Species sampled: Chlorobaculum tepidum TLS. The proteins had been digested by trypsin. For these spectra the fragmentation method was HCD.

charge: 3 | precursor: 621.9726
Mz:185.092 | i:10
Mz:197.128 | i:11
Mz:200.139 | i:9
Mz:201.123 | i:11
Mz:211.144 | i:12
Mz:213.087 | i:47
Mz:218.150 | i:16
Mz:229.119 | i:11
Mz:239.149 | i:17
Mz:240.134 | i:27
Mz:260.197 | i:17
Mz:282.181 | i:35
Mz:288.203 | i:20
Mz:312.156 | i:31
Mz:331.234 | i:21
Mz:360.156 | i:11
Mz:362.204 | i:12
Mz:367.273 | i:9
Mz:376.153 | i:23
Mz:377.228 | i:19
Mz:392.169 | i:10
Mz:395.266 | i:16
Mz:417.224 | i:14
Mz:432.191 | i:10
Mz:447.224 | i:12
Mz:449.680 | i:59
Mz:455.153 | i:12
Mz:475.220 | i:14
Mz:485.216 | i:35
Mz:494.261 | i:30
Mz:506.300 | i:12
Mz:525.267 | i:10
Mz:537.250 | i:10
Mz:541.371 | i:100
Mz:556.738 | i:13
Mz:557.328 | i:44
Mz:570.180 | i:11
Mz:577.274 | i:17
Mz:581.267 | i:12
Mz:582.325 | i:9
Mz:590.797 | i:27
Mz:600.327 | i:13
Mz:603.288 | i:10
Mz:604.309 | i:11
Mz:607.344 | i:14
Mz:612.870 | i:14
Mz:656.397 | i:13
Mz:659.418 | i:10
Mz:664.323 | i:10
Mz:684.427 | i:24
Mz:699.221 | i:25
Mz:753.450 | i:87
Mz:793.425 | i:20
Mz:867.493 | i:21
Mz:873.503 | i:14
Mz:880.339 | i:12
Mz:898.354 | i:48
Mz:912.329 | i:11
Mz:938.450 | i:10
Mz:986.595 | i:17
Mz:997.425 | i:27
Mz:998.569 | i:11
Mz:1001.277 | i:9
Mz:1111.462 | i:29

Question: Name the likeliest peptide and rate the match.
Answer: {"AKEDHSDDVNPDPLAIK": 0.99}

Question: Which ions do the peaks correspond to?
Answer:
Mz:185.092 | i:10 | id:?
Mz:197.128 | i:11 | id:?
Mz:200.139 | i:9 | id:b2
Mz:201.123 | i:11 | id:?
Mz:211.144 | i:12 | id:?
Mz:213.087 | i:47 | id:?
Mz:218.150 | i:16 | id:?
Mz:229.119 | i:11 | id:?
Mz:239.149 | i:17 | id:?
Mz:240.134 | i:27 | id:?
Mz:260.197 | i:17 | id:y2
Mz:282.181 | i:35 | id:internal-PLA
Mz:288.203 | i:20 | id:?
Mz:312.156 | i:31 | id:b3-NH3
Mz:331.234 | i:21 | id:y3
Mz:360.156 | i:11 | id:?
Mz:362.204 | i:12 | id:?
Mz:367.273 | i:9 | id:?
Mz:376.153 | i:23 | id:?
Mz:377.228 | i:19 | id:y7 2+
Mz:392.169 | i:10 | id:b7 2+
Mz:395.266 | i:16 | id:internal-PLAI
Mz:417.224 | i:14 | id:?
Mz:432.191 | i:10 | id:?
Mz:447.224 | i:12 | id:?
Mz:449.680 | i:59 | id:b8 2+
Mz:455.153 | i:12 | id:internal-DHSD
Mz:475.220 | i:14 | id:?
Mz:485.216 | i:35 | id:?
Mz:494.261 | i:30 | id:internal-PDPLA
Mz:506.300 | i:12 | id:?
Mz:525.267 | i:10 | id:?
Mz:537.250 | i:10 | id:?
Mz:541.371 | i:100 | id:y5
Mz:556.738 | i:13 | id:?
Mz:557.328 | i:44 | id:?
Mz:570.180 | i:11 | id:?
Mz:577.274 | i:17 | id:?
Mz:581.267 | i:12 | id:b5
Mz:582.325 | i:9 | id:?
Mz:590.797 | i:27 | id:?
Mz:600.327 | i:13 | id:?
Mz:603.288 | i:10 | id:?
Mz:604.309 | i:11 | id:?
Mz:607.344 | i:14 | id:internal-PDPLAI
Mz:612.870 | i:14 | id:?
Mz:656.397 | i:13 | id:y6
Mz:659.418 | i:10 | id:?
Mz:664.323 | i:10 | id:?
Mz:684.427 | i:24 | id:?
Mz:699.221 | i:25 | id:?
Mz:753.450 | i:87 | id:y7
Mz:793.425 | i:20 | id:?
Mz:867.493 | i:21 | id:y8
Mz:873.503 | i:14 | id:?
Mz:880.339 | i:12 | id:b8-H2O
Mz:898.354 | i:48 | id:b8
Mz:912.329 | i:11 | id:?
Mz:938.450 | i:10 | id:?
Mz:986.595 | i:17 | id:?
Mz:997.425 | i:27 | id:b9
Mz:998.569 | i:11 | id:?
Mz:1001.277 | i:9 | id:?
Mz:1111.462 | i:29 | id:b10

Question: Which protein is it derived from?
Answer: Probable membrane transporter protein (CT0742, Q8KEE7), residues 121 to 137.